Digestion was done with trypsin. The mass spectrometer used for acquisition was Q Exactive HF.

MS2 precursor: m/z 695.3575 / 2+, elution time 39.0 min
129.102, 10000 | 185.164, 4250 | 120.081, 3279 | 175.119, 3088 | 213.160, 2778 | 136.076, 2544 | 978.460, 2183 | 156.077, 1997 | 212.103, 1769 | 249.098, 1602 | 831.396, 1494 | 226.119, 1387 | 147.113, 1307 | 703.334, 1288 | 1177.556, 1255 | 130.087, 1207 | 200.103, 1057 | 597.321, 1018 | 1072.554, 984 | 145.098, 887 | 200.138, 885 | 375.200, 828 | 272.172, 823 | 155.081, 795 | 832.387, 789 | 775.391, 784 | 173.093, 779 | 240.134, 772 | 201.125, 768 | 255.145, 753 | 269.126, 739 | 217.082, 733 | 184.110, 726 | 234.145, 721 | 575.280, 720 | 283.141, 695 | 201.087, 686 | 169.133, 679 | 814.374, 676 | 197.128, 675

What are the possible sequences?
VIAQFQQAEAER
Confidence in the match: 99%

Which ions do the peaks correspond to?
ion	m/z
immonium F	120.081
y1	175.119
a2	185.164
b2	213.160
y3	375.200
y5	575.280
y6	703.334
y7-NH3	814.374
y7	831.396
y8	978.460
y10	1177.556

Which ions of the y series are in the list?
y1, y3, y5, y6, y7, y8 and y10.